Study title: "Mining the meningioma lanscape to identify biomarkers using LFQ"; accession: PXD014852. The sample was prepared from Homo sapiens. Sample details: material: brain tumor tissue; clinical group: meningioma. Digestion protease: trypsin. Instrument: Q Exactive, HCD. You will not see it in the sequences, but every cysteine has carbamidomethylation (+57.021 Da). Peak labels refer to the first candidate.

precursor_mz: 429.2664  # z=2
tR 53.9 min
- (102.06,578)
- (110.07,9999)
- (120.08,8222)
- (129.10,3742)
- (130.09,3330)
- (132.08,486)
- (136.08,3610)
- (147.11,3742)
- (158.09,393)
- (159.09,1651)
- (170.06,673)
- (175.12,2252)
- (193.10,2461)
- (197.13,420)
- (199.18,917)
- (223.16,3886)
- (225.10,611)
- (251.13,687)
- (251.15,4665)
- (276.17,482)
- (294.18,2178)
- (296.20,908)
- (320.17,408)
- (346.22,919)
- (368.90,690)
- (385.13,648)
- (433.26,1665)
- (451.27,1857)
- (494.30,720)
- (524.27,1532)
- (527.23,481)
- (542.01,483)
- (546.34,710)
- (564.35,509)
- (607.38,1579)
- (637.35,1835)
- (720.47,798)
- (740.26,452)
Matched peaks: 147.11 (y(1)+), 294.18 (y(2)+), 494.30 (y(4)+), 607.38 (y(5)+), 720.47 (y(6)+), 251.15 (b(2)+), 451.27 (b(4)+), 564.35 (b(5)+), 129.10 (y(1)-H2O+), 130.09 (y(1)-NH3+), 276.17 (y(2)-H2O+), 346.22 (b(3)-H2O+), 433.26 (b(4)-H2O+), 546.34 (b(5)-H2O+), 223.16 (a(2)+), 110.07 (Imm-H), 120.08 (Imm-F)
Peptide call: HLLSLFK [almost certain, 99%]
Modified residues: none | Molecular formula: C42H68N10O9 | Calculated mass: 856.5171 Da | Mass error: +1.4 ppm | Share of listed intensity explained: 69% | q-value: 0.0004 | Source protein: Scinderin (SCIN, Q9Y6U3) | Protein positions: 481-487 | Precursor neutral mass: 856.518 Da | Specificity: one end was not made by the enzyme